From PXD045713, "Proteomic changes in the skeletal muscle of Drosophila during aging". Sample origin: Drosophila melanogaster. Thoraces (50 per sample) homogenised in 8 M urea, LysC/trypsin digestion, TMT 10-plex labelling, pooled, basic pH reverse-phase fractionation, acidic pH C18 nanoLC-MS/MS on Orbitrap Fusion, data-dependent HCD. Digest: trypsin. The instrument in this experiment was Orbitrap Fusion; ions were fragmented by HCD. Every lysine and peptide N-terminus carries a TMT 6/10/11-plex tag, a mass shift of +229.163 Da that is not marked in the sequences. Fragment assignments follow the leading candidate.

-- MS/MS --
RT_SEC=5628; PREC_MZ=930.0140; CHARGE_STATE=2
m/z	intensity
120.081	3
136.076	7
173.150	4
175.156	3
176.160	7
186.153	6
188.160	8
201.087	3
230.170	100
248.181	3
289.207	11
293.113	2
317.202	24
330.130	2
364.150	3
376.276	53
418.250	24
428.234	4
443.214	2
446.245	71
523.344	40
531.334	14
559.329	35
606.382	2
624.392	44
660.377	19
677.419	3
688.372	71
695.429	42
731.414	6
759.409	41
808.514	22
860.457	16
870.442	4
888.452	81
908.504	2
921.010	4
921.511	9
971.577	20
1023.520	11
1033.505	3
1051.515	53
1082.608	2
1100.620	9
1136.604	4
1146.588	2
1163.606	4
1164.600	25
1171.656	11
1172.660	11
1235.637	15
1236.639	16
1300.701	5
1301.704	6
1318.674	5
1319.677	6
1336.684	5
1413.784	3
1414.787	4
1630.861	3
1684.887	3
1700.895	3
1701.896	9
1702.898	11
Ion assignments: 376.276 [y(1)+] | 523.344 [y(2)+] | 624.392 [y(3)+] | 695.429 [y(4)+] | 808.514 [y(5)+] | 971.577 [y(6)+] | 1100.620 [y(7)+] | 1171.656 [y(8)+] | 1300.701 [y(9)+] | 1413.784 [y(10)+] | 317.202 [b(1)+] | 446.245 [b(2)+] | 559.329 [b(3)+] | 688.372 [b(4)+] | 759.409 [b(5)+] | 888.452 [b(6)+] | 1051.515 [b(7)+] | 1164.600 [b(8)+] | 1235.637 [b(9)+] | 1336.684 [b(10)+] | 606.382 [y(3)-H2O+] | 677.419 [y(4)-H2O+] | 1082.608 [y(7)-H2O+] | 428.234 [b(2)-H2O+] | 870.442 [b(6)-H2O+] | 1033.505 [b(7)-H2O+] | 1146.588 [b(8)-H2O+] | 1318.674 [b(10)-H2O+] | 289.207 [a(1)+] | 418.250 [a(2)+] | 531.334 [a(3)+] | 660.377 [a(4)+] | 731.414 [a(5)+] | 860.457 [a(6)+] | 1023.520 [a(7)+] | 1136.604 [a(8)+] | 921.010 [precursor-H2O++] | 201.087 [int EA] | 293.113 [int EY] | 330.130 [int EAE] | 364.150 [int AEY] | 443.214 [int ELEA] | 120.081 [imm(F)] | 136.076 [imm(Y)] | 230.170 [whole tag] | 1172.660 [y(8)+ iso1] | 1236.639 [b(9)+ iso1] | 1301.704 [y(9)+ iso1] | 1319.677 [b(10)-H2O+ iso1] | 1414.787 [y(10)+ iso1]
Candidate: SELEAEYLATFK
Probability: 99%
Molecular formula: C80[13C]8H137N15[15N]2O26; Theoretical neutral mass: 1858.0130 Da; Precursor error: +0.3 ppm; Bond coverage: 11 of 11; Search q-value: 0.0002; Protein's organism: Drosophila melanogaster; Precursor neutral mass: 1858.013 Da; Order not fixed by the main ion series: none